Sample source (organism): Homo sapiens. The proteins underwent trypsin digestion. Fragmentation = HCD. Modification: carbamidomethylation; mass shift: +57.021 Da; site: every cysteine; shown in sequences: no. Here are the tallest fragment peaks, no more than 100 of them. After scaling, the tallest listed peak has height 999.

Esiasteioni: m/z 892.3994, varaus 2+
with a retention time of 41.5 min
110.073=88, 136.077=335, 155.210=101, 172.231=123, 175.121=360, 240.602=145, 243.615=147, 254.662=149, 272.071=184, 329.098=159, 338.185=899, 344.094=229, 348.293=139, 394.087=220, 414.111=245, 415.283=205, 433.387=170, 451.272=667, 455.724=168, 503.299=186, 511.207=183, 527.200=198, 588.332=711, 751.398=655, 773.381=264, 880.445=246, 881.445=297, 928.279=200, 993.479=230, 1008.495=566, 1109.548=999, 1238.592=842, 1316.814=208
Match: CQGSLETQEYHLYR
Probability: 90%
Molecular formula: C76H114N22O26S | Calculated monoisotopic mass: 1782.7995 Da | Precursor mass error: -8.6 ppm | Organism: Homo sapiens | Order taken from the database: C1-L5
Peak annotations:
175.121 y1
338.185 y2
451.272 y3
588.332 y4
751.398 y5
880.445 y6
1008.495 y7
1109.548 y8
1238.592 y9
272.071 b2-NH3
329.098 b3-NH3
110.073 H immonium
136.077 Y immonium